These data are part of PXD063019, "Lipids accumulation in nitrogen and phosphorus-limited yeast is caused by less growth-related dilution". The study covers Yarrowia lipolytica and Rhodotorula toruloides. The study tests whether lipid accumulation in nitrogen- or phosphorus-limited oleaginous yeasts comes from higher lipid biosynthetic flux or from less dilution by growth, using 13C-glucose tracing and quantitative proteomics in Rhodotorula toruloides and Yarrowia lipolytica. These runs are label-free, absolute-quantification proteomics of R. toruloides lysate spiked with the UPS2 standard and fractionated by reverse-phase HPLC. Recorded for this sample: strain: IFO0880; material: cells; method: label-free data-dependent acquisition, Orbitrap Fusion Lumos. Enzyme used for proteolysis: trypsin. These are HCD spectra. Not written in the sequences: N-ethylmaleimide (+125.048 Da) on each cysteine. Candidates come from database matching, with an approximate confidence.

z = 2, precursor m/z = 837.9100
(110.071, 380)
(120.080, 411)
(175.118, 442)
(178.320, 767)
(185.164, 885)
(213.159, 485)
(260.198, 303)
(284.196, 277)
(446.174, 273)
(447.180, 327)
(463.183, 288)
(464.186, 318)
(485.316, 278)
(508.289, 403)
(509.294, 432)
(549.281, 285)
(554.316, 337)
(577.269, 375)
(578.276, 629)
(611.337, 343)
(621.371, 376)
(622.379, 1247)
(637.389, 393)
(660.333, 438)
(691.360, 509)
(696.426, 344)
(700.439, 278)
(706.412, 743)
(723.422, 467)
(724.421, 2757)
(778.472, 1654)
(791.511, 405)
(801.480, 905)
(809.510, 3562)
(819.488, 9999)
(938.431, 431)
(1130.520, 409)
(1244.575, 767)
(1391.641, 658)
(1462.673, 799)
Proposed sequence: IVAFNCLEDQELR (99%)
Precursor error: -1.7 ppm
Observed mass: 1673.805 Da
Assignments:
120.080 imm(F)
175.118 y1
185.164 a2
213.159 b2
284.196 b3
660.333 y5
1130.520 b9
1244.575 y9
1391.641 y10
1462.673 y11